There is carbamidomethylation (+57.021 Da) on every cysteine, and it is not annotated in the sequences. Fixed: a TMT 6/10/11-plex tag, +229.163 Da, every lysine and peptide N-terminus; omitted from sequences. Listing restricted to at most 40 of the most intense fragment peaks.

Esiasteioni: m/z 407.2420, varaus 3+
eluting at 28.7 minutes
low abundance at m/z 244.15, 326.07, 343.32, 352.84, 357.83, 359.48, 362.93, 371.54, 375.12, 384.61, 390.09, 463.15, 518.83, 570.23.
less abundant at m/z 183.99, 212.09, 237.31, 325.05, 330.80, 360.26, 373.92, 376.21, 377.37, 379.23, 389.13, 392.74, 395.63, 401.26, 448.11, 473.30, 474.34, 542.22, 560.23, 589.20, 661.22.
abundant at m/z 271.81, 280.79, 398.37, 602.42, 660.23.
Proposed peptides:
  M(ox)PSSVPK	0.50
  MDLAPSK	0.15
  M(ox)PSVSPK	0.10
Annotation, taking the likeliest candidate:
237.31	y(2)^2
373.92	y(5)^2
376.21	y(1)
401.26	precursor-H2O^3
473.30	y(2)

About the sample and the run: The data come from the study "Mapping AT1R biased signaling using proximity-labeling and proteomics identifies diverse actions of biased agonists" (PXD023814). Sample origin: Homo sapiens. Doxycycline-induced AT1R-APEX cells, biotin-phenol/H2O2 labeling, TCA precipitation, streptavidin enrichment, LysC/trypsin on-bead digestion, SL-TMT labeling and pooling, Sep-Pak C18; Orbitrap Fusion / Fusion Lumos LC-MS/MS. Conditions of this sample: material: cells (streptavidin-enriched proximity-labeled proteins); genotype: doxycycline-inducible AT1R-APEX overexpression; extract: biotin-streptavidin enrichment; method: TMT multiplexed labeling, Orbitrap. Protease for the digest: trypsin. Fragmentation method: CID. The fragment scans are low resolution (about ±0.5 m/z).